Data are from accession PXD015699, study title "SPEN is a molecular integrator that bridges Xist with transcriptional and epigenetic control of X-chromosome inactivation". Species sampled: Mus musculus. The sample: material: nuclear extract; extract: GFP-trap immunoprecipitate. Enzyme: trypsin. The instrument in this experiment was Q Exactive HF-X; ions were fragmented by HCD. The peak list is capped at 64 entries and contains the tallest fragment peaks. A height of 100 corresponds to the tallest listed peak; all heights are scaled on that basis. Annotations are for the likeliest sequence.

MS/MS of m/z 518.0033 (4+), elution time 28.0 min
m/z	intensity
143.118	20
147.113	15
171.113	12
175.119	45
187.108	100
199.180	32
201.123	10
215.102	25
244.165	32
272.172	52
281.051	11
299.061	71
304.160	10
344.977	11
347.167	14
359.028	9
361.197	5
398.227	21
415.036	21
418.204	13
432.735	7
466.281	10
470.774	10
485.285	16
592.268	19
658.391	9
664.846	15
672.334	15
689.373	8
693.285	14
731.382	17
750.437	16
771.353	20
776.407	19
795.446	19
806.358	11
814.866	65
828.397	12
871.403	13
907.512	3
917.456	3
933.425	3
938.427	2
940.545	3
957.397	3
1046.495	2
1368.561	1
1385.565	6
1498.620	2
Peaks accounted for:
y1 +K: 147.113
y2 +P: 244.165
y3++ +E: 187.108
y6 +GNQ: 672.334
y8 +EH: 938.427
y14++: 771.353
y15++ +S: 814.866
y16++ +L: 871.403
b2 +DV: 215.102
y15-NH3++: 806.358
Leading candidate: DVLLSSGSRTDEHGNQEPK [high, 99%]
Monoisotopic mass: 2067.9821 Da | Matched intensity: 34% | Bond coverage: 9 of 18 | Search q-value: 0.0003 | Protein: Zinc finger protein 281 (Znf281, Q99LI5) | Location: 193-211 | Neutral mass: 2067.984 Da